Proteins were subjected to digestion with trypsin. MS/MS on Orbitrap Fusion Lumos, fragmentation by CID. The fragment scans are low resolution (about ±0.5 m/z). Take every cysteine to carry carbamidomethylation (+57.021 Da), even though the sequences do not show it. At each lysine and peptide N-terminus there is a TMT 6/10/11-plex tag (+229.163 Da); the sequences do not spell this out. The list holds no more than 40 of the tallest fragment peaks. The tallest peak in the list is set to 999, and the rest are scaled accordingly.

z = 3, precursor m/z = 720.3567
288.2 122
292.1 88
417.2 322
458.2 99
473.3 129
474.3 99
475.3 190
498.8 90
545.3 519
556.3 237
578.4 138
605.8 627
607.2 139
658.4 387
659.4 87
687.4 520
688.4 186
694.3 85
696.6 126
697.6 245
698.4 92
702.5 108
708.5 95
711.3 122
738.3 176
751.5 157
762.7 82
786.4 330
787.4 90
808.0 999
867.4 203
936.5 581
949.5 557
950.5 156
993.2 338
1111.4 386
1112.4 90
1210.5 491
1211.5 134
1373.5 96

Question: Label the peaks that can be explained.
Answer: 288.2 y2 +LR, 417.2 y3 +E, 545.3 y4 +Q, 658.4 y5 +L, 786.4 y6 +Q, 949.5 y7 +Y, 475.3 y7^2, 711.3 y11^2, 607.2 b3 +DVY, 738.3 b4 +M, 867.4 b5 +E, 498.8 b6^2 +E, 1111.4 b7 +D, 556.3 b7^2, 1210.5 b8 +V, 605.8 b8^2, 1373.5 b9 +Y, 687.4 b9^2, 751.5 b10^2 +Q, 808.0 b11^2 +L, 936.5 b13^2 +QE, 993.2 b14^2 +L, 702.5 y11-H2O^2, 659.4 y5 iso1, 787.4 y6 iso1, 950.5 y7 iso1, 1112.4 b7 iso1, 1211.5 b8 iso1

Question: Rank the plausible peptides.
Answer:
1) DVYMEEDVYQLQELR | high, 99%

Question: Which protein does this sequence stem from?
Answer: Microtubule cross-linking factor 2 (MTCL2, O94964), residues 244 to 258.

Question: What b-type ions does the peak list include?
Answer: b3, b4, b5, b6, b7, b8, b9, b10, b11, b13 and b14.